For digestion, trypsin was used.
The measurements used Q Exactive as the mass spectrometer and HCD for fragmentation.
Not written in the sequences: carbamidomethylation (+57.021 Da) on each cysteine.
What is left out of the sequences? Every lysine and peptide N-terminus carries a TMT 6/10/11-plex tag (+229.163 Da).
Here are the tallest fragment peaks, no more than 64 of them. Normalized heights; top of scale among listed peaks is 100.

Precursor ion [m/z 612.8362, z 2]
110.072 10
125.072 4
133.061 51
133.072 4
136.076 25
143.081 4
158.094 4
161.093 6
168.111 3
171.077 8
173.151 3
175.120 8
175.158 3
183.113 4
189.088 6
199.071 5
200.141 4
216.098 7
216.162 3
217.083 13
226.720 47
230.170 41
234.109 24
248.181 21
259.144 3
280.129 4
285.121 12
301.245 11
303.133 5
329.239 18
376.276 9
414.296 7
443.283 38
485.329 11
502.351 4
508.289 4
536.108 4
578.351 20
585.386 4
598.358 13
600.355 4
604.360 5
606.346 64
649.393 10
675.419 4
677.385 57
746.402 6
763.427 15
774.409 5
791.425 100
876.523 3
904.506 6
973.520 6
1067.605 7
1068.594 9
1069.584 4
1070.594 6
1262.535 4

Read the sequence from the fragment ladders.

Neutral precursor mass: 1223.658 Da, from m/z 612.8362 at charge 2+.

b ladder, starting at 1.007 for a proton, read from the N-terminus:
b1 329.239: +328.232 = V with the terminal +229.16
b2 443.283: +114.044 = N
b3 606.346: +163.063 = Y
b4 677.385: +71.039 = A
b5 791.425: +114.040 = N
b6 904.506: +113.081 = L/I
Mass difference, last b ion to MH+ minus H2O: 302.15 = an unread stretch

So far the sequence reads VNYANL[gap 302.15], with masses in place of the unread parts. Mass does not tell L from I, so L stands for either.

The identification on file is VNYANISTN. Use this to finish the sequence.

The gap of 302.15 is STN, calculated 302.123.
Total: 1223.635 Da calculated, 1223.658 Da from the precursor.

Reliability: almost certain, 99%
Fragment ions:
133.061  y1
136.076  Imm-Y
161.093  ST-28 internal
171.077  ST-18 internal
189.088  ST internal
216.098  y2-18
217.083  y2-17
230.170  tag ion
234.109  y2
301.245  a1
303.133  y3-18
329.239  b1
443.283  b2
578.351  a3
606.346  b3
649.393  a4
677.385  b4
763.427  a5
791.425  b5
876.523  a6
904.506  b6